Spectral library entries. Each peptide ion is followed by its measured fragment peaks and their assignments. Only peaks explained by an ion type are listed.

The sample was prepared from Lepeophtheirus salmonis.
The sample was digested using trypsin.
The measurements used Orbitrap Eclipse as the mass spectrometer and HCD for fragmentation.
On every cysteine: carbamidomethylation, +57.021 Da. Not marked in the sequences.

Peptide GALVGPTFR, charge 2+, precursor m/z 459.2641
129.066 / 2 = b2, 175.119 / 4 = y1, 185.165 / 10 = internal-LV-CO, 213.160 / 3 = internal-LV, 242.150 / 30 = b3
260.648 / 4 = y4²⁺, 305.162 / 1 = y2-NH3, 313.224 / 3 = a4, 322.188 / 1 = y2, 341.218 / 1 = b4
423.236 / 1 = y3, 450.260 / 1 = precursor-H2O²⁺, 503.263 / 2 = y4-NH3, 520.288 / 21 = y4, 559.300 / 1 = y5-H2O
560.284 / 5 = y5-NH3, 577.310 / 100 = y5, 659.352 / 1 = y6-NH3, 676.378 / 46 = y6, 789.460 / 6 = y7
Estimated probability: 99%

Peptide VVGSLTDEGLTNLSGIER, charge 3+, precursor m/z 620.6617
171.149 / 43 = a2, 175.119 / 14 = y1, 199.143 / 16 = b2, 216.099 / 11 = internal-TN, 304.162 / 9 = y2
403.146 / 6 = internal-TDEG, 417.248 / 7 = y3, 474.267 / 43 = y4, 539.322 / 5 = b6-H2O, 561.298 / 100 = y5
674.380 / 25 = y6, 771.392 / 6 = y7-NH3, 788.424 / 37 = y7, 822.911 / 6 = y16-NH3²⁺, 840.405 / 11 = b9-H2O
858.416 / 14 = b9, 872.446 / 19 = y8-NH3, 889.470 / 35 = y8, 1054.545 / 8 = b11-H2O
Estimated probability: 99%

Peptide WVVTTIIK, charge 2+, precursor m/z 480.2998
129.102 / 7 = y1-H2O, 147.112 / 10 = y1, 159.091 / 48 = imm(W), 258.159 / 96 = a2, 260.197 / 16 = y2
286.154 / 15 = b2, 373.281 / 10 = y3, 415.256 / 18 = internal-VTTI, 471.782 / 21 = precursor-NH3²⁺, 575.376 / 32 = y5
674.443 / 100 = y6, 773.508 / 47 = y7
Estimated probability: 99%

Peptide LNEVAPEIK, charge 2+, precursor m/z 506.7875
129.102 / 7 = y1-H2O, 130.086 / 3 = y1-NH3, 141.102 / 3 = internal-AP-CO, 147.113 / 8 = y1, 169.097 / 2 = internal-AP
200.139 / 11 = a2, 211.108 / 22 = b2-NH3, 216.098 / 5 = internal-NE-CO, 226.082 / 6 = internal-NE-H2O, 227.103 / 11 = internal-PE
228.134 / 50 = b2, 242.187 / 2 = y2-H2O, 243.649 / 2 = y4²⁺, 244.093 / 15 = internal-NE, 260.197 / 27 = y2
279.168 / 2 = y5²⁺, 298.140 / 13 = internal-APE, 329.182 / 2 = a3, 339.168 / 2 = b3-H2O, 340.150 / 12 = b3-NH3
340.189 / 10 = internal-PEI, 343.162 / 9 = internal-NEV, 357.177 / 27 = b3, 371.227 / 3 = y3-H2O, 389.240 / 4 = y3
411.224 / 41 = internal-APEI, 414.198 / 4 = internal-NEVA, 439.218 / 5 = b4-NH3, 456.244 / 2 = b4, 468.282 / 3 = y4-H2O
486.293 / 78 = y4, 498.274 / 2 = precursor-NH3²⁺, 539.320 / 7 = y5-H2O, 557.330 / 100 = y5, 656.398 / 61 = y6
753.383 / 2 = b7, 767.428 / 12 = y7-H2O, 785.440 / 81 = y7, 882.458 / 8 = y8-NH3, 899.482 / 40 = y8
Estimated probability: 99%

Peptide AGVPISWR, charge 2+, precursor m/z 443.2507
129.066 / 2 = b2, 175.119 / 5 = y1, 183.113 / 4 = internal-IS-H2O, 183.149 / 22 = internal-PI-CO, 201.123 / 3 = internal-IS
211.144 / 7 = internal-PI, 228.134 / 5 = b3, 274.119 / 2 = internal-SW, 298.176 / 2 = internal-PIS, 320.683 / 2 = y5-H2O²⁺
329.688 / 58 = y5²⁺, 344.171 / 1 = y2-NH3, 361.199 / 2 = y2, 431.204 / 2 = y3-NH3, 448.231 / 44 = y3
561.314 / 26 = y4, 640.358 / 2 = y5-H2O, 641.342 / 4 = y5-NH3, 658.367 / 100 = y5, 757.440 / 1 = y6
814.453 / 2 = y7
Estimated probability: 99%